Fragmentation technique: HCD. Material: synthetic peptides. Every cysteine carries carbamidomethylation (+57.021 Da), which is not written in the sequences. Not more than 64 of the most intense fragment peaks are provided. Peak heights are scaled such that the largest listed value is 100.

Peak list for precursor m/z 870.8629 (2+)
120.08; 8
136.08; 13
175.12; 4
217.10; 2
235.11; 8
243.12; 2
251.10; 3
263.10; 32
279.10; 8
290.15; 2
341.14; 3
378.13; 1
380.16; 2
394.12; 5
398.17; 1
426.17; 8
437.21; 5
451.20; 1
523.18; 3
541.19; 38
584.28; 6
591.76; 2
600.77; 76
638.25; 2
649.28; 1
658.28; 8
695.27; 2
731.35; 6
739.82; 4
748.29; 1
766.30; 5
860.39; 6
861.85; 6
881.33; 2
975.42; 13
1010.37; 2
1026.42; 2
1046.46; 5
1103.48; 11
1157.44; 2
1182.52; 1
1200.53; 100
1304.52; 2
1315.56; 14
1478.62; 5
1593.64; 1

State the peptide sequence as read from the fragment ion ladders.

Precursor (2+) at m/z 870.8629: neutral mass 1739.711 Da.

Here is the y series, read from the C-terminus and starting from water plus a proton (19.018):
y1 175.12: +156.10 = R
y2 290.15: +115.03 = D
y3 437.21: +147.06 = F
y4 584.28: +147.07 = F
y5 731.35: +147.07 = F
y6 860.39: +129.04 = E
y7 975.42: +115.03 = D
y8 1046.46: +71.04 = A
y9 1103.48: +57.02 = G
y10 1200.53: +97.05 = P
y11 1315.56: +115.03 = D
y12 1478.62: +163.06 = Y
y13 1593.64: +115.02 = D
Step from the final y ion to the whole peptide (MH+): 147.08 = F

b series read N-terminus first; origin at a proton (1.007):
b2 263.10: +262.09 = a gap that fits D + F, or M + M (order open)
b3 426.17: +163.07 = Y
b4 541.19: +115.02 = D
b5 638.25: +97.06 = P
b6 695.27: +57.02 = G
b7 766.30: +71.03 = A
b8 881.33: +115.03 = D
b9 1010.37: +129.04 = E
b10 1157.44: +147.07 = F
b11 1304.52: +147.08 = F
Gap from the last b ion to MH+ - H2O: 418.19 = residues not identified by this step

The spectrum matches FDYDPGADEFFFDR, whose calculated mass is 1739.710 Da.

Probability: 0.99
Fragment ions:
120.08,Imm-F
136.08,Imm-Y
175.12,y1+
235.11,a2+
251.10,int(DY-CO)
263.10,b2+
279.10,int(DY)
290.15,y2+
341.14,int(DPGA)
394.12,int(DYD)
398.17,a3+
426.17,b3+
437.21,y3+
523.18,b4-H2O+
541.19,b4+
584.28,y4+
591.76,y10-H2O++
600.77,y10++
638.25,b5+
649.28,y11-H2O++
658.28,y11++
695.27,b6+
731.35,y5+
739.82,y12++
748.29,b7-H2O+
766.30,b7+
860.39,y6+
861.85,parent-H2O++
881.33,b8+
975.42,y7+
1010.37,b9+
1046.46,y8+
1103.48,y9+
1157.44,b10+
1182.52,y10-H2O+
1200.53,y10+
1304.52,b11+
1315.56,y11+
1478.62,y12+
1593.64,y13+